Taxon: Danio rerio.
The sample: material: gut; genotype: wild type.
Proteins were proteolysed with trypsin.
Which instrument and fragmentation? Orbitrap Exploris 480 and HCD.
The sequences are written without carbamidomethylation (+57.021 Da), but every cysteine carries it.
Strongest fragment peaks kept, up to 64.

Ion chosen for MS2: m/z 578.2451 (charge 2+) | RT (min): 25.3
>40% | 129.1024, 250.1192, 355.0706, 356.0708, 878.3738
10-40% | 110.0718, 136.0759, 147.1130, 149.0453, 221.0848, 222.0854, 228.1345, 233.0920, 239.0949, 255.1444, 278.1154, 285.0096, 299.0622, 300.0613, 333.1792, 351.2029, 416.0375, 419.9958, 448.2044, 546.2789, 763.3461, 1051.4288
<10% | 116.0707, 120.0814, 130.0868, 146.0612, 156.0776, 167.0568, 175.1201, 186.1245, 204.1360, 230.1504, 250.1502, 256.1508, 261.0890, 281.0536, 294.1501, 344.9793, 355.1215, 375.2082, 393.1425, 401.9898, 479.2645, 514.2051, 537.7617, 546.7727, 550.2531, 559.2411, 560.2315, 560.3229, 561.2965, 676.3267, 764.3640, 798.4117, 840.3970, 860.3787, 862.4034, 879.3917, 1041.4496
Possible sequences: {"NYDSVEDGEK": "99%"}
Modified residues: none
Chemical formula: C47H70N12O22
Calculated mass: 1154.4728 Da
Explained intensity: 33%
Backbone bonds with an ion: 7 of 9
Species: Danio rerio
Observed mass: 1154.476 Da
Ion assignments: {"878.3738": "y8", "250.1192": "a2", "129.1024": "y1-H2O", "136.0759": "imm. Y", "763.3461": "y7", "147.1130": "y1", "333.1792": "y3", "448.2044": "y4", "278.1154": "b2", "676.3267": "y6", "130.0868": "y1-NH3", "261.0890": "b2-NH3", "860.3787": "y8-H2O", "1041.4496": "y9", "559.2411": "y5-H2O", "393.1425": "b3", "560.2315": "y5-NH3"}